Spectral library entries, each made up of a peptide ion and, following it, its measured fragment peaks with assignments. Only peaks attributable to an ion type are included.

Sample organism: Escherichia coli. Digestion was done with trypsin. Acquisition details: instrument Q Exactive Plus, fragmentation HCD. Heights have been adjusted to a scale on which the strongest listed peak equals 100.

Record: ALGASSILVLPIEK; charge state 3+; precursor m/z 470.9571
147.113: 8 (y1)
157.133: 61 (a2)
183.149: 15 (internal LP-CO)
185.128: 21 (b2)
185.165: 26 (internal LV-CO)
201.123: 77 (internal SI)
211.144: 12 (internal LP)
213.159: 19 (internal LV)
227.175: 13 (internal IL)
242.149: 7 (b3)
243.649: 9 (y4++)
258.145: 14 (y2-H2O)
276.155: 23 (y2)
313.186: 9 (b4)
340.187: 18 (internal PIE)
382.207: 6 (b5-H2O)
389.237: 6 (y3)
468.279: 6 (y4-H2O)
469.236: 12 (b6-H2O)
486.292: 100 (y4)
581.362: 6 (y5-H2O)
582.325: 15 (b7-H2O)
599.375: 49 (y5)
698.443: 48 (y6)
811.528: 30 (y7)
Confidence in the match: very strong, 99%

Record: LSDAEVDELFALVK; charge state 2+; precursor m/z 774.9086
129.102: 7 (y1-H2O)
130.086: 10 (y1-NH3)
147.113: 21 (y1)
159.076: 12 (internal DA-CO)
173.128: 33 (a2)
183.113: 8 (b2-H2O)
187.071: 17 (internal DA)
201.087: 17 (internal AE)
201.123: 32 (b2)
203.066: 8 (internal SD)
246.180: 22 (y2)
274.103: 25 (internal SDA)
298.139: 30 (b3-H2O)
300.155: 8 (internal AEV)
316.112: 25 (internal DAE)
316.148: 53 (b3)
359.194: 14 (a4)
359.264: 19 (y3)
387.186: 20 (b4)
403.145: 29 (internal SDAE)
415.180: 7 (internal DAEV)
430.301: 26 (y4)
488.235: 9 (a5)
498.218: 11 (b5-H2O)
516.229: 19 (b5)
577.369: 25 (y5)
690.453: 18 (y6)
819.495: 22 (y7)
934.522: 100 (y8)
1033.590: 95 (y9)
1144.620: 7 (y10-H2O)
1162.633: 57 (y10)
1233.670: 23 (y11)
1348.697: 31 (y12)
1435.729: 17 (y13)
Confidence in the match: very strong, 99%

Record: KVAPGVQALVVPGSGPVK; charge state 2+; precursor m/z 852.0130
129.102: 22 (y1-H2O)
147.113: 6 (y1)
254.150: 6 (internal PGV)
271.212: 5 (a3)
281.197: 6 (b3-H2O)
282.182: 4 (b3-NH3)
299.207: 31 (b3)
325.187: 7 (internal VAPG)
382.208: 7 (internal PGVQ)
400.256: 8 (y4)
453.245: 5 (internal PGVQA)
552.354: 8 (b6)
566.332: 7 (internal PGVQAL)
623.358: 7 (y7-H2O)
641.361: 100 (y7)
702.911: 61 (y15++)
738.428: 44 (y16++)
740.432: 30 (y8)
839.501: 33 (y9)
843.493: 4 (parent-NH3++)
864.545: 5 (b9)
952.591: 25 (y10)
963.602: 7 (b10)
1023.616: 22 (y11)
1062.669: 29 (b11)
1151.681: 24 (y12)
1250.760: 5 (y13)
1404.819: 54 (y15)
Confidence in the match: very strong, 99%